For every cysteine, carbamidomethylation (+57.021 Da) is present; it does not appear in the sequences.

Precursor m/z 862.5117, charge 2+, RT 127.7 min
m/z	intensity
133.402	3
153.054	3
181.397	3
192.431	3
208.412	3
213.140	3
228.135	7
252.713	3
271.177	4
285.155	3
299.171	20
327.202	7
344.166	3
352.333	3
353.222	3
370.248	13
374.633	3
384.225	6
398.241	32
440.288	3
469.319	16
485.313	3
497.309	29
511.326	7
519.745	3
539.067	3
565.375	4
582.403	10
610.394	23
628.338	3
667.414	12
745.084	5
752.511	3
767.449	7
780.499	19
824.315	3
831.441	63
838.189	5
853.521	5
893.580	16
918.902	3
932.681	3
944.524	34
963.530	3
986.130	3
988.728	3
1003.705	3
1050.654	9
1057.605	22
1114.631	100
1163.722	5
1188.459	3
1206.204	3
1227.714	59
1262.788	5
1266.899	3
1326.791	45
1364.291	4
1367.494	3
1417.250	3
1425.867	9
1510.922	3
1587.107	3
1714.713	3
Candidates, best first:
#1 GLGAVVIGIIPK(+100.02)M(+15.99)AIR 0.99
Elemental formula: C78H138N20O21S
Calculated monoisotopic mass: 1723.0066 Da
Precursor mass error: +1.3 ppm
Share of listed intensity explained: 75%
Bonds covered: 8 of 15
Protein match: Succinate/fumarate mitochondrial transporter (SFC1, P33303)
Protein positions: 74-89
Order taken from the database: G1-G3, P11-R16
Peak annotations: y6 (831.44), y7 (944.52), y8 (1057.61), y9 (1114.63), y10 (1227.71), y11 (1326.79), b3 (228.14), b4 (299.17), b5 (398.24), b6 (497.31), b7 (610.39), b8 (667.41), b9 (780.50), b10 (893.58), y2-NH3 (271.18), y10-CH4SO (1163.72), y11-CH4SO (1262.79), a5 (370.25), a7 (582.40), int GAVV (327.20)

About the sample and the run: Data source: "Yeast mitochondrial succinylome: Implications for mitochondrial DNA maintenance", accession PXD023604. The specimen is from Saccharomyces cerevisiae. Sample conditions: material: mitochondria (mitoplasts); genotype: wild type; extract: anti-succinyllysine enrichment. Digest: trypsin. Mass spectrometer: LTQ Orbitrap Elite. Fragmentation method: HCD.